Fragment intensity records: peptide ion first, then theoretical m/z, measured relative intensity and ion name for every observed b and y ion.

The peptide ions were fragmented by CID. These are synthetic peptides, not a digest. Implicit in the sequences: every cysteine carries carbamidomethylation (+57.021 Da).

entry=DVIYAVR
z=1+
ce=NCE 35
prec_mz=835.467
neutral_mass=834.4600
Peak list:
328.187 = 0.09 [b3]
345.224 = 0.02 [y3]
491.250 = 0.15 [b4]
508.288 = 0.03 [y4]
562.287 = 0.12 [b5]
621.372 = 0.04 [y5]
661.356 = 0.02 [b6]
720.440 = 1.00 [y6]

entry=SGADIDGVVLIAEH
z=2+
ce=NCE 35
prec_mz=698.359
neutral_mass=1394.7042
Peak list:
216.098 = 0.02 [b3]
285.119 = 0.04 [y2]
331.125 = 0.13 [b4]
356.156 = 0.29 [y3]
444.209 = 0.23 [b5]
469.241 = 0.29 [y4]
559.236 = 0.18 [b6]
582.325 = 0.40 [y5]
590.814 = 0.02 [y11²⁺]
616.257 = 0.06 [b7]
626.333 = 0.04 [y12²⁺]
654.843 = 0.03 [y13²⁺]
681.393 = 0.64 [y6]
715.326 = 0.21 [b8]
780.461 = 0.20 [y7]
814.394 = 0.24 [b9]
837.483 = 0.46 [y8]
927.478 = 0.26 [b10]
952.510 = 1.00 [y9]
1040.562 = 0.33 [b11]
1065.594 = 0.17 [y10]
1111.599 = 0.04 [b12]
1180.621 = 0.07 [y11]
1240.642 = 0.04 [b13]

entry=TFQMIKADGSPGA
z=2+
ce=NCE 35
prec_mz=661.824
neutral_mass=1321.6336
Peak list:
244.129 = 0.52 [y3]
249.123 = 0.05 [b2]
331.161 = 0.11 [y4]
375.204 = 0.06 [b6²⁺]
377.182 = 0.11 [b3]
388.183 = 0.09 [y5]
408.217 = 0.03 [y9²⁺]
468.236 = 0.03 [b8²⁺]
473.737 = 0.09 [y10²⁺]
496.747 = 0.08 [b9²⁺]
503.210 = 0.15 [y6]
508.222 = 0.17 [b4]
537.766 = 0.42 [y11²⁺]
540.263 = 0.35 [b10²⁺]
574.247 = 0.17 [y7]
588.790 = 0.15 [b11²⁺]
611.300 = 0.09 [y12²⁺]
617.300 = 0.28 [b12²⁺]
621.307 = 0.40 [b5]
702.342 = 0.40 [y8]
749.401 = 0.06 [b6]
815.426 = 0.29 [y9]
820.439 = 0.22 [b7]
935.466 = 0.23 [b8]
946.466 = 0.29 [y10]
992.487 = 0.22 [b9]
1074.525 = 0.15 [y11]
1079.519 = 1.00 [b10]

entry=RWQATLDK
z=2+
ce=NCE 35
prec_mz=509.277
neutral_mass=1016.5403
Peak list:
147.113 = 0.08 [y1]
262.140 = 0.25 [y2]
322.169 = 0.03 [b5²⁺]
343.188 = 0.04 [b2]
375.224 = 0.12 [y3]
378.711 = 0.01 [b6²⁺]
431.227 = 0.03 [y7²⁺]
436.225 = 0.02 [b7²⁺]
471.246 = 0.17 [b3]
476.271 = 0.15 [y4]
542.283 = 0.15 [b4]
547.309 = 0.08 [y5]
643.331 = 0.28 [b5]
675.367 = 0.03 [y6]
756.415 = 0.61 [b6]
861.446 = 0.06 [y7]
871.442 = 1.00 [b7]

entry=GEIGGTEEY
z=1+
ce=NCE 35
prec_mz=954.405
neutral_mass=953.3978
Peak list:
300.155 = 0.01 [b3]
311.124 = 0.04 [y2]
357.177 = 0.01 [b4]
414.198 = 0.01 [b5]
440.166 = 0.10 [y3]
515.246 = 0.10 [b6]
541.214 = 0.06 [y4]
598.235 = 0.11 [y5]
644.289 = 0.34 [b7]
655.257 = 0.39 [y6]
768.341 = 0.79 [y7]
773.331 = 1.00 [b8]

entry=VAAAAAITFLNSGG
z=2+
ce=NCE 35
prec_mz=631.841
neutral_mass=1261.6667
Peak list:
220.093 = 0.02 [y3]
242.150 = 0.02 [b3]
313.187 = 0.02 [b4]
334.136 = 0.06 [y4]
384.224 = 0.04 [b5]
447.220 = 0.12 [y5]
455.261 = 0.15 [b6]
568.345 = 0.81 [b7]
594.288 = 1.00 [y6]
669.393 = 0.13 [b8]
695.336 = 0.94 [y7]
808.420 = 0.16 [y8]
816.461 = 0.14 [b9]
879.457 = 0.07 [y9]
929.545 = 0.10 [b10]
950.494 = 0.03 [y10]
1021.531 = 0.02 [y11]
1043.588 = 0.04 [b11]
1130.620 = 0.04 [b12]

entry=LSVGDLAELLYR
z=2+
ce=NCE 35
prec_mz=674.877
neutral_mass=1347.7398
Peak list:
201.123 = 0.04 [b2]
300.192 = 0.03 [b3]
338.182 = 0.78 [y2]
357.213 = 0.10 [b4]
439.261 = 0.03 [y7²⁺]
451.266 = 0.46 [y3]
472.240 = 0.22 [b5]
496.774 = 0.03 [y8²⁺]
525.285 = 0.20 [y9²⁺]
564.350 = 0.48 [y4]
574.819 = 0.93 [y10²⁺]
585.324 = 0.33 [b6]
618.335 = 0.21 [y11²⁺]
656.361 = 0.76 [b7]
693.393 = 0.67 [y5]
764.430 = 1.00 [y6]
785.404 = 0.15 [b8]
877.514 = 0.41 [y7]
898.488 = 0.24 [b9]
992.541 = 0.26 [y8]
1011.572 = 0.18 [b10]
1049.563 = 0.74 [y9]
1148.631 = 0.24 [y10]
1174.635 = 0.04 [b11]
1235.663 = 0.05 [y11]

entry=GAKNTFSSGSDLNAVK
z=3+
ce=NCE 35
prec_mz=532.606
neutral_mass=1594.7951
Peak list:
186.106 = 0.01 [b4²⁺]
216.134 = 0.02 [y4²⁺]
246.181 = 0.03 [y2]
310.164 = 0.02 [b6²⁺]
317.218 = 0.02 [y3]
330.190 = 0.03 [y6²⁺]
353.680 = 0.04 [b7²⁺]
371.204 = 0.05 [b4]
373.706 = 0.05 [y7²⁺]
397.196 = 0.04 [b8²⁺]
402.217 = 0.09 [y8²⁺]
425.706 = 0.05 [b9²⁺]
431.261 = 0.07 [y4]
445.733 = 0.10 [y9²⁺]
469.222 = 0.13 [b10²⁺]
472.251 = 0.07 [b5]
489.249 = 0.13 [y10²⁺]
526.736 = 1.00 [b11²⁺]
544.345 = 0.09 [y5]
562.783 = 0.07 [y11²⁺]
583.278 = 0.06 [b12²⁺]
613.307 = 0.06 [y12²⁺]
619.320 = 0.12 [b6]
640.299 = 0.04 [b13²⁺]
659.372 = 0.11 [y6]
670.328 = 0.06 [y13²⁺]
675.818 = 0.12 [b14²⁺]
706.352 = 0.25 [b7]
725.352 = 0.21 [b15²⁺]
734.376 = 0.13 [y14²⁺]
746.404 = 0.11 [y7]
769.894 = 0.01 [y15²⁺]
793.384 = 0.05 [b8]
803.426 = 0.12 [y8]
850.405 = 0.04 [b9]
890.458 = 0.02 [y9]
977.490 = 0.01 [y10]